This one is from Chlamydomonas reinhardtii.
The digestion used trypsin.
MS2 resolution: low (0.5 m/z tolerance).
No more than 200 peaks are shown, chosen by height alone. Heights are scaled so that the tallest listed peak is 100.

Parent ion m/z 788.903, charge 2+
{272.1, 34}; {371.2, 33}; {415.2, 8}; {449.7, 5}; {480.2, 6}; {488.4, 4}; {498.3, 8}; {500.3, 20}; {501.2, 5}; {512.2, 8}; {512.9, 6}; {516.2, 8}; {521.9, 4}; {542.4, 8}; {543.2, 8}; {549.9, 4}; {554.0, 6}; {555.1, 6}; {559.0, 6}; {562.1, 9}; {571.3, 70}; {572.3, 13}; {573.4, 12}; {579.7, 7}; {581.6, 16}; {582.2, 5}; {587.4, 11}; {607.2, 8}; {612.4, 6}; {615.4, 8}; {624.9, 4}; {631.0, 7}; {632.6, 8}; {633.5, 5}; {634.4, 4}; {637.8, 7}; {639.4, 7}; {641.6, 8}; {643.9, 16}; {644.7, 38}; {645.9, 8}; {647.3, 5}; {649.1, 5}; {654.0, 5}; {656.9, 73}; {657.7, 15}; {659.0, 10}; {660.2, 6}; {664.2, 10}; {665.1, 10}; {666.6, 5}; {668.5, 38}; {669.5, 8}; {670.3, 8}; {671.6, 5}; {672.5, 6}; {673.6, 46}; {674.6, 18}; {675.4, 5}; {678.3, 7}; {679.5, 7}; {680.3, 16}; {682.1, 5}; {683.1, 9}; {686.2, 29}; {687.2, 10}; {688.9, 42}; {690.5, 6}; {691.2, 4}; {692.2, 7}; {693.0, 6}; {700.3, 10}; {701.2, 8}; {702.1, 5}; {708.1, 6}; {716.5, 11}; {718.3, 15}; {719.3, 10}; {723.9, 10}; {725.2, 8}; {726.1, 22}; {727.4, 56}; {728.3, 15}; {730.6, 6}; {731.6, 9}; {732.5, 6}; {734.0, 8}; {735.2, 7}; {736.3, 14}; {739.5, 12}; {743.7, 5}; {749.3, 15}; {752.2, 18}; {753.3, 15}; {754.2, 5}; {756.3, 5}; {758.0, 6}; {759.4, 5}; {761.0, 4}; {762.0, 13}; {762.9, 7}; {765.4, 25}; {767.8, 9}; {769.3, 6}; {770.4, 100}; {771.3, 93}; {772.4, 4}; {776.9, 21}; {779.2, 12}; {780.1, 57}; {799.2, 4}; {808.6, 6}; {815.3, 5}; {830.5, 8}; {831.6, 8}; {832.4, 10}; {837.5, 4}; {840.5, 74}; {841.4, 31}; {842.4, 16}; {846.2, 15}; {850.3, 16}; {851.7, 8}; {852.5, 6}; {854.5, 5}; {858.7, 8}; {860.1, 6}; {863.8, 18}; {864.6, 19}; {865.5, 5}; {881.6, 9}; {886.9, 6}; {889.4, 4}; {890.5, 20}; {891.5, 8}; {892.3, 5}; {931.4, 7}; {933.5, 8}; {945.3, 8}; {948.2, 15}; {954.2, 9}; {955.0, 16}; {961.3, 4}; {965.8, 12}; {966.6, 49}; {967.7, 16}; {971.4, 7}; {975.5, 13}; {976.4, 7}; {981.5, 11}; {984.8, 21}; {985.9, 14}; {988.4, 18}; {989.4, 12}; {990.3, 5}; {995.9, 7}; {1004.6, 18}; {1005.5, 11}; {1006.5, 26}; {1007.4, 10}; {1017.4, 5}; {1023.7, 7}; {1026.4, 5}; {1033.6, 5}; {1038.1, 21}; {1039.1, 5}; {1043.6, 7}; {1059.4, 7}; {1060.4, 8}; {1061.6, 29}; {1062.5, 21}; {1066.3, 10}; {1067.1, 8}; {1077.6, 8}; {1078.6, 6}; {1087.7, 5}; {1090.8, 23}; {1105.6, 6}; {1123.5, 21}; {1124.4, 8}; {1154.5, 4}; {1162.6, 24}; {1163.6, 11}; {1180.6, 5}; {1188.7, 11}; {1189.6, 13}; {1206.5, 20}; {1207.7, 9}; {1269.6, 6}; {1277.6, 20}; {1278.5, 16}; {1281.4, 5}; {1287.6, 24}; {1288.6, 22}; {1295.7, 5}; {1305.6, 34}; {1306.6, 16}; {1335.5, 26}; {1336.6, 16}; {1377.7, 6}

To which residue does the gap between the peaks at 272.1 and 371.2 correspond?
Measured gap 99.1 versus residue mass 99.1: a match to valine (V).

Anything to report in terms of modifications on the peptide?
None.

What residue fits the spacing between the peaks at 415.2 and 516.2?
The observed gap, 101.0, agrees with the residue mass of threonine (T), 101.0.

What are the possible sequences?
VTVDTGYNGVAEVPR [very strong, 99%]

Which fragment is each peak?
272.1: y2; 371.2: y3; 415.2: b4; 498.3: b5-H2O; 500.3: y4; 501.2: y4 isotope; 516.2: b5; 571.3: y5; 572.3: y5 isotope; 670.3: y6; 688.9: y13++; 718.3: b7-H2O; 727.4: y7; 728.3: y7 isotope; 736.3: b7; 739.5: y14++; 780.1: prec-H2O++; 832.4: b8-H2O; 841.4: y8; 842.4: y8 isotope; 850.3: b8; 889.4: b9-H2O; 988.4: b10-H2O; 989.4: b10-H2O isotope; 1004.6: y9; 1005.5: y9 isotope; 1006.5: b10; 1007.4: b10 isotope; 1043.6: y10-H2O; 1059.4: b11-H2O; 1060.4: b11-NH3; 1061.6: y10; 1062.5: y10 isotope; 1162.6: y11; 1163.6: y11 isotope; 1206.5: b12; 1207.7: b12 isotope; 1277.6: y12; 1278.5: y12 isotope; 1287.6: b13-H2O; 1305.6: b13; 1306.6: b13 isotope

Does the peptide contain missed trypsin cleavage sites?
None were missed.

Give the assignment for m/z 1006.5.
The peak at m/z 1006.5 comes from b10, that is, the first 10 residues (VTVDTGYNGV), charge 1+.

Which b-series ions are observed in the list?
b4, b5, b7, b8, b10, b12 and b13.

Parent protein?
S1 motif domain-containing protein (CHLRE_10g432200v5, A8IB56), residues 95 to 109.